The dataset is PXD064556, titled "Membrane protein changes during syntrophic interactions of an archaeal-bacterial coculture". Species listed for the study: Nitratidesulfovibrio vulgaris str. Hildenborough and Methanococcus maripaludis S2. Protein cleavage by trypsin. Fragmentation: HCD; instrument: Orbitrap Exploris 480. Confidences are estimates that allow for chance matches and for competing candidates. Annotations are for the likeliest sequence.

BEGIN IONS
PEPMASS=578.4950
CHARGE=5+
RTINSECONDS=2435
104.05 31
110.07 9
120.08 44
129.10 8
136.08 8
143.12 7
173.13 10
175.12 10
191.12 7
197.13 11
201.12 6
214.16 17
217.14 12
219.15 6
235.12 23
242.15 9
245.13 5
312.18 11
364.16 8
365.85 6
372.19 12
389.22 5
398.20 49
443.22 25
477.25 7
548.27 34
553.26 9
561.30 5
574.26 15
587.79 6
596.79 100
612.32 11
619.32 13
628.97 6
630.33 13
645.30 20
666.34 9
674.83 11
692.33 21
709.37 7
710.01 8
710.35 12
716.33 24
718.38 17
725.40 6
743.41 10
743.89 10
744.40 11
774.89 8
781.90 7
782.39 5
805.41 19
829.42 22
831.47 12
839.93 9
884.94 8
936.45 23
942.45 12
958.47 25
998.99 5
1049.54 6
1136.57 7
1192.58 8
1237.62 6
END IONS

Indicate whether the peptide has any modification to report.
The answer is no.

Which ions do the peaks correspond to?
175.12: y1, 312.18: y2, 443.22: y3, 574.26: y4, 645.30: y5, 716.33: y6, 829.42: y7, 958.47: y8, 548.27: y9++, 365.85: y9+++, 1192.58: y10, 596.79: y10++, 398.20: y10+++, 774.89: y13++, 884.94: y15++, 942.45: y16++, 998.99: y17++, 666.34: y17+++, 710.01: y18+++, 242.15: b2, 389.22: b3, 561.30: b5, 587.79: y10-H2O++, 372.19: b3-NH3, 630.33: b6-H2O, 743.41: b7-H2O, 744.40: b7-NH3, 839.93: b15-H2O++, 214.16: a2, 173.13: SL-CO internal, 201.12: SL internal, 217.14: LM-CO internal, 235.12: PH internal, 245.13: LM internal, 364.16: PHE internal, 477.25: PHEL internal, 619.32: PHELAA internal, 104.05: immonium M, 110.07: immonium H, 120.08: immonium F, 136.08: immonium Y, 710.35: y18+++ iso1

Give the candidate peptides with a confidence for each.
QLFATSLMLDGYLKDPHELAAMMHR (99%)

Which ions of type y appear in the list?
y1, y2, y3, y4, y5, y6, y7, y8, y9, y10, y13, y15, y16, y17 and y18.

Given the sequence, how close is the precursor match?
The theoretical value, m/z 578.4909, yields a relative error of +7.0 ppm.